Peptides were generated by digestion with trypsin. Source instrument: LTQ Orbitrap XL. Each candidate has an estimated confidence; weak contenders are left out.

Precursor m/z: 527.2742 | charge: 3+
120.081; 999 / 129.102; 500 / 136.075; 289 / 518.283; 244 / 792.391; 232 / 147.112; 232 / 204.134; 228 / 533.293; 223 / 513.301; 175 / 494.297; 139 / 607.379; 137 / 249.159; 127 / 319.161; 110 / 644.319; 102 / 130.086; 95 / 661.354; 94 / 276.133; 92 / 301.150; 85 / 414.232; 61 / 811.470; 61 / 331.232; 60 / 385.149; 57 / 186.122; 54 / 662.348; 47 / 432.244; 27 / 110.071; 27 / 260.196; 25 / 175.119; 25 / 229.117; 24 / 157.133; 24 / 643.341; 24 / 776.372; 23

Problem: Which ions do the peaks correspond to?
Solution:
147.112,y(1)
204.134,y(2)
319.161,y(3)
432.244,y(4)
533.293,y(5)
661.354,y(6)
792.391,y(7)
186.122,b(2)
301.150,b(3)
414.232,b(4)
513.301,b(5)
129.102,y(1)-H2O
130.086,y(1)-NH3
644.319,y(6)-NH3
643.341,b(6)-NH3
229.117,int(DL)
276.133,int(FQ)
120.081,F immonium

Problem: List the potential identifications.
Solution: GKDLVFQMQTLDGK, very high, 99%

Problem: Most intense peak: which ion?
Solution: m/z 120.081 is labelled F immonium, which refers to the immonium ion of phenylalanine.

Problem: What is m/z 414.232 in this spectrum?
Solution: The m/z 414.232 peak is b(4), meaning the first 4 residues (GKDL), charge 1+.